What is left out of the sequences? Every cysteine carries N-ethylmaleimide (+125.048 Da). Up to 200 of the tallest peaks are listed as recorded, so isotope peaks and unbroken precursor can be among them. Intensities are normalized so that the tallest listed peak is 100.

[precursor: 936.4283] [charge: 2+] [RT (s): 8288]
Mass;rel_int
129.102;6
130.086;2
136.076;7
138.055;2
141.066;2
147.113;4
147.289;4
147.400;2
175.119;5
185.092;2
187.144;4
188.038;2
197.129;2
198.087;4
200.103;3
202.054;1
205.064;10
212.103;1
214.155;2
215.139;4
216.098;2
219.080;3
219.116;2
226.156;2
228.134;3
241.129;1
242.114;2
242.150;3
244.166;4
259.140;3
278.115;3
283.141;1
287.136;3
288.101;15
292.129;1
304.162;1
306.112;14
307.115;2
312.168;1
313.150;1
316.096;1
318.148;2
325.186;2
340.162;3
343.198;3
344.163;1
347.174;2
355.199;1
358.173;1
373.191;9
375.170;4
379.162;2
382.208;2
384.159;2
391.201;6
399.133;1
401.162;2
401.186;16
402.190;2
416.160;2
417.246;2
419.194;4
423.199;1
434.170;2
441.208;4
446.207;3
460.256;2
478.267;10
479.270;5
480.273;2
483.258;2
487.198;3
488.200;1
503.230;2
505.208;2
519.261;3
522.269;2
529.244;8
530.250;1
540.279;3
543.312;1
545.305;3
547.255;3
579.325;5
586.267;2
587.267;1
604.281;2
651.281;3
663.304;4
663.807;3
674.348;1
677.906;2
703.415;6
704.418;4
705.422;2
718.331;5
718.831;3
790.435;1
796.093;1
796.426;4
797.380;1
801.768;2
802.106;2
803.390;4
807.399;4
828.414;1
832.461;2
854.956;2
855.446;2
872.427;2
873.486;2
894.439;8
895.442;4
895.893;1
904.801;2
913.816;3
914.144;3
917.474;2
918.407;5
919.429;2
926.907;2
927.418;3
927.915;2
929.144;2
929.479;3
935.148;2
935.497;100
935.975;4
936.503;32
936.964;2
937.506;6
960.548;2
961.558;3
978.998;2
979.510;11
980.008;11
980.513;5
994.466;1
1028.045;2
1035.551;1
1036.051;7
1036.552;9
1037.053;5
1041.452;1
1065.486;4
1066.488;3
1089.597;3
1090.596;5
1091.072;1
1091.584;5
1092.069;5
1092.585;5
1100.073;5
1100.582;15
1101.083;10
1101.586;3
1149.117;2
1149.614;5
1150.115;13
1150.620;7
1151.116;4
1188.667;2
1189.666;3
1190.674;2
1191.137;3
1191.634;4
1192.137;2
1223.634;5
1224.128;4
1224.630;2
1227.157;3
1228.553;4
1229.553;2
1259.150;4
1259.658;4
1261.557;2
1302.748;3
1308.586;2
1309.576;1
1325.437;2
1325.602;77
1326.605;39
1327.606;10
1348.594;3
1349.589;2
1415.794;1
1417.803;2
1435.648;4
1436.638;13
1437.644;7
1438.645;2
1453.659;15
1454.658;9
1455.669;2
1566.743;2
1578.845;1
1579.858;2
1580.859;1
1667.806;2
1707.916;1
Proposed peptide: GM[Oxidation]TIQPYFDEEQLER [0.99]
Chemical formula: C81H122N20O29S
Calculated mass: 1870.8407 Da
Cleavages seen: 12 of 14
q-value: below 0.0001
Source protein: Isoform 4 of Carboxypeptidase D (svr, P42787-4)
Observed mass: 1870.842 Da
Ions assigned: 136.076 is imm(Y), 141.066 is b2-CH4SO, 175.119 is y1, 187.144 is internal TI-CO, 197.129 is internal TI-H2O, 205.064 is b2, 214.155 is internal IQ-CO, 215.139 is internal TI, 242.114 is b3-CH4SO, 242.150 is internal IQ, 278.115 is a3, 287.136 is y2-NH3, 288.101 is b3-H2O, 304.162 is y2, 306.112 is b3, 307.115 is b3 M+1, 325.186 is internal TIQ-H2O, 343.198 is internal TIQ, 355.199 is b4-CH4SO, 391.201 is a4, 401.186 is b4-H2O, 402.190 is b4-H2O M+1, 417.246 is y3, 419.194 is b4, 483.258 is b5-CH4SO, 519.261 is a5, 529.244 is b5-H2O, 530.250 is b5-H2O M+1, 545.305 is y4, 547.255 is b5, 663.304 is y10^2, 663.807 is y10^2 M+1, 674.348 is y5, 718.331 is y11-H2O^2, 718.831 is y11-H2O^2 M+1, 803.390 is y6, 927.418 is parent-H2O^2, 927.915 is parent-H2O^2 M+1, 1065.486 is y8, 1066.488 is y8 M+1, 1228.553 is y9, 1229.553 is y9 M+1, 1308.586 is y10-NH3, 1325.602 is y10, 1326.605 is y10 M+1, 1327.606 is y10 M+2, 1435.648 is y11-H2O, 1436.638 is y11-NH3, 1437.644 is y11-NH3 M+1, 1438.645 is y11-NH3 M+2, 1453.659 is y11, 1454.658 is y11 M+1, 1455.669 is y11 M+2, 1566.743 is y12, 1667.806 is y13

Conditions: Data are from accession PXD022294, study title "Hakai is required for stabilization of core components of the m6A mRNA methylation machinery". This one is from Drosophila melanogaster. Conditions of this sample: strain: S2R+; material: cells; genotype: control knockdown (lacZ dsRNA). The digestion used trypsin. The measurements used Q Exactive Plus as the mass spectrometer and HCD for fragmentation.